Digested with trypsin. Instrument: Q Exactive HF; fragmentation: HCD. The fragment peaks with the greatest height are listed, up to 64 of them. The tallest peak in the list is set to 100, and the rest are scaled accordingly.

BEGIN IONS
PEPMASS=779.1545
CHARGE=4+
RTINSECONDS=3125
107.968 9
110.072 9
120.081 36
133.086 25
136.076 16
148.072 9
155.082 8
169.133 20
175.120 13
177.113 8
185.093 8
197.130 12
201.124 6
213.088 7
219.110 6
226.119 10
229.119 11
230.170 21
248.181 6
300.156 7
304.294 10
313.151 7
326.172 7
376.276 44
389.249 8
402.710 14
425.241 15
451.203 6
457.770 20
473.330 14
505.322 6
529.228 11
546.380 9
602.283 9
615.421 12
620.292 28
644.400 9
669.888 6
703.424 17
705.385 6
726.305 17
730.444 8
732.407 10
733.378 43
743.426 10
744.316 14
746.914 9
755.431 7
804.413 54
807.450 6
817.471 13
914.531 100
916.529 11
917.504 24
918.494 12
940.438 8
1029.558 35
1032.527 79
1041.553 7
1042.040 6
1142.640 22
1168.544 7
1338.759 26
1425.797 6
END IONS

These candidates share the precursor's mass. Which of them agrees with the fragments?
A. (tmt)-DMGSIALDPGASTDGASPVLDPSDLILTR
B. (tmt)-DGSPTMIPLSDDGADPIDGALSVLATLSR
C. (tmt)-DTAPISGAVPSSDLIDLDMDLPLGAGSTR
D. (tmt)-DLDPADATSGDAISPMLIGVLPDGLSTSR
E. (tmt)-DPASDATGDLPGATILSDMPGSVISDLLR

Candidate A, (tmt)-DMGSIALDPGASTDGASPVLDPSDLILTR.

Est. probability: 0.99
Fragment assignments: y1 +R at 175.120 | y3 +LT at 389.249 | y5 +LI at 615.421 | y6 +D at 730.444 | y7 +S at 817.471 | y8 +P at 914.531 | y8^2 at 457.770 | y9 +D at 1029.558 | y10 +L at 1142.640 | y12 +PV at 1338.759 | y12^2 at 669.888 | y13 +S at 1425.797 | y21^2 at 1041.553 | b4 at 620.292 | b5 +I at 733.378 | b6 +A at 804.413 | b7 +L at 917.504 | b8 +D at 1032.527 | b4-18 at 602.283 | a5 at 705.385 | internal PG at 155.082 | internal PV-28 at 169.133 | internal SP at 185.093 | internal PV at 197.130 | internal SI at 201.124 | internal DP at 213.088 | internal PGA at 226.119 | internal LD at 229.119 | internal ALD at 300.156 | internal PGAS at 313.151 | internal LDP at 326.172 | internal PVLD at 425.241 | internal PGASTD at 529.228 | intact tag at 230.170